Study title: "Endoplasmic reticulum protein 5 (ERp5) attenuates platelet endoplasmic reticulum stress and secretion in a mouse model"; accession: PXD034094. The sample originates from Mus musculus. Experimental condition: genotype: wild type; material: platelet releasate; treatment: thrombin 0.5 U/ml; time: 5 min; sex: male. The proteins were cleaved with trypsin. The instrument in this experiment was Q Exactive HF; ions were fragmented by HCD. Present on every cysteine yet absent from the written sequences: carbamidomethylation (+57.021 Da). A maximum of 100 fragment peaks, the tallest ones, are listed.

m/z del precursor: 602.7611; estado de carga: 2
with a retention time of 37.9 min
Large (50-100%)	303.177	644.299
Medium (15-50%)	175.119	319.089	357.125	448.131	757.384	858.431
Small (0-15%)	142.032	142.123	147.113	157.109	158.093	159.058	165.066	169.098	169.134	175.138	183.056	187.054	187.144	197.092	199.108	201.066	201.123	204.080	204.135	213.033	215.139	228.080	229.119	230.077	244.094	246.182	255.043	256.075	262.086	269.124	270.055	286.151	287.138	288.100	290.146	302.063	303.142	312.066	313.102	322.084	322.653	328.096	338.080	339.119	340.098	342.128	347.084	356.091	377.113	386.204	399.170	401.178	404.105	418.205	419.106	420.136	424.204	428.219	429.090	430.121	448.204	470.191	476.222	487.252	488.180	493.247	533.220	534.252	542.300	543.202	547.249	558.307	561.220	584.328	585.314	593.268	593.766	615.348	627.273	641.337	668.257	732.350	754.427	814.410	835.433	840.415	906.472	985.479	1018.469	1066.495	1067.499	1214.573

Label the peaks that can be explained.
- y1 +R, 175.119
- y2 +Q, 303.177
- y3 +D, 418.205
- y4 +E, 547.249
- y5 +P, 644.299
- y5++, 322.653
- y6 +L, 757.384
- y7 +T, 858.431
- y8 +C, 1018.469
- b1 +[Delta:H(2)C(2)]-C, 187.054
- b2 +C, 347.084
- b3 +T, 448.131
- b4 +L, 561.220
- y1-H2O, 157.109
- y1-NH3, 158.093
- y2-NH3, 286.151
- y3-NH3, 401.178
- y5-NH3, 627.273
- y7-H2O, 840.415
- b3-H2O, 430.121
- b4-H2O, 543.202
- a1, 159.058
- a2, 319.089
- a3, 420.136
- a4, 533.220
- int. TL-CO, 187.144
- int. TL, 215.139
- int. DQ, 244.094
- int. CT, 262.086
- int. PED, 342.128
- int. PEDQ, 470.191

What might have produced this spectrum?
[Delta:H(2)C(2)]-CCTLPEDQR
ID confidence: good